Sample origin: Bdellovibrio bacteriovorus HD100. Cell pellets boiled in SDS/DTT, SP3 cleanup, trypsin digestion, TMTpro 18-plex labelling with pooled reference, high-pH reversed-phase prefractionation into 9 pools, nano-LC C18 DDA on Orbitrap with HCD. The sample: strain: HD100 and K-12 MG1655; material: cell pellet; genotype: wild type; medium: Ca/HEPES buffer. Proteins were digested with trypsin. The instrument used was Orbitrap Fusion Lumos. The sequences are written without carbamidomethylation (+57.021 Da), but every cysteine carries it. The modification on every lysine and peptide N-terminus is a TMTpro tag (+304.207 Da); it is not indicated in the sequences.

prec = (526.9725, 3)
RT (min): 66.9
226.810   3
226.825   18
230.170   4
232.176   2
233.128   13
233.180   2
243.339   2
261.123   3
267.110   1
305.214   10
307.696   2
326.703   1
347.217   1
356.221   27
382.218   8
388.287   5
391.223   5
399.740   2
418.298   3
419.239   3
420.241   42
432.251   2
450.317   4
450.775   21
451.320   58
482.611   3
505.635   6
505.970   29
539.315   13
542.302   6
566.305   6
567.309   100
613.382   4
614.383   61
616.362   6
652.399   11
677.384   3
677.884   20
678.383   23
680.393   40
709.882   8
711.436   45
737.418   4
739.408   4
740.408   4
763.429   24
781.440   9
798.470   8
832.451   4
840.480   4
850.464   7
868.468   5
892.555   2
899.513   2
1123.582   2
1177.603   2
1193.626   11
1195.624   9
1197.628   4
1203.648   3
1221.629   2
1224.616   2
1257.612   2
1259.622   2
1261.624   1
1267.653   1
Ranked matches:
1. DFITSPYK: high
Mods: only the fixed ones
Chemical formula: C62[13C]14H117N11[15N]4O20
Theoretical neutral mass: 1577.8950 Da
Error: +0.4 ppm
Share of listed intensity explained: 66%
Backbone bonds with an ion: 7 of 7
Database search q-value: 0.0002
Protein: Nucleotide-utilizing enzyme (cinA, Q6MNP3)
Neutral mass: 1577.896 Da
Order taken from the database: none
Peak labels:
mz,ion
233.128,internal-PY-28
261.123,internal-PY
305.214,whole tag
307.696,y(2)(2+)
356.221,y(3)(2+)
391.223,y(4)-17(2+)
399.740,y(4)(2+)
420.241,b(1)
451.320,y(1)
539.315,a(2)
567.309,b(2)
614.383,y(2)
652.399,a(3)
680.393,b(3)
711.436,y(3)
763.429,b(4)-18
781.440,b(4)
798.470,y(4)
840.480,a(5)
850.464,b(5)-18
868.468,b(5)
899.513,y(5)